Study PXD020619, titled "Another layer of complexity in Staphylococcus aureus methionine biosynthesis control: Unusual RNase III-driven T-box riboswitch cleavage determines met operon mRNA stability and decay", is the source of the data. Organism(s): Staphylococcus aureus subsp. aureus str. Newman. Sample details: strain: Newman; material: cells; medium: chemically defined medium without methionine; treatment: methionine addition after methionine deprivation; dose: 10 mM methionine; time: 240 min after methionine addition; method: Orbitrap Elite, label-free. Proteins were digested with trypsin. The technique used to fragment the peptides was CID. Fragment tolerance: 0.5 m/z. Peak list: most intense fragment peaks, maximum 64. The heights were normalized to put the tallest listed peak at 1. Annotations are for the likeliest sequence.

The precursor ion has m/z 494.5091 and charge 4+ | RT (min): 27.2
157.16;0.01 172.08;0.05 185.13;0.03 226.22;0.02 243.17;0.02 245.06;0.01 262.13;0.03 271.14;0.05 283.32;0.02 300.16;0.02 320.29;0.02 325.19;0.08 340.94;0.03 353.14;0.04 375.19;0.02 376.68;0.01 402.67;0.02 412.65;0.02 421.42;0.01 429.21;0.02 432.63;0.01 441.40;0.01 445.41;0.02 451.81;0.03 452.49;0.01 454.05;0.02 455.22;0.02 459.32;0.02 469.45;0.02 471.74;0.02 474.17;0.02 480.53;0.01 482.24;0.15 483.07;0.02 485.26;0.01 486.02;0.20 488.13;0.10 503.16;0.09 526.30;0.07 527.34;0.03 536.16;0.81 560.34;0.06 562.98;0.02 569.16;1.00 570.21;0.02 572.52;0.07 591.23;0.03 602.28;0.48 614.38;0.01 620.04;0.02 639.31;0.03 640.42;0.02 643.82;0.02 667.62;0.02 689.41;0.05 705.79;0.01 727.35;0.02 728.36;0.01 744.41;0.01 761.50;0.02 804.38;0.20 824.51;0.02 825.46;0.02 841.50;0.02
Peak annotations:
| m/z | ion |
|---|---|
| 503.16 | y12+++ |
| 536.16 | y13+++ |
| 569.16 | y14+++ |
| 602.28 | y15+++ |
| 172.08 | b2+ |
| 271.14 | b3+ |
| 469.45 | b5+ |
| 353.14 | b4-NH3+ |
Match: GNVVVFHANKNDDYVKR
ID confidence: 99%
PTMs: none
Formula: C87H135N27O26
Calculated mass: 1974.0072 Da
Explained intensity: 58%
Bond coverage: 4 of 16
Order not shown by the fragments: G1-N2, F6-R17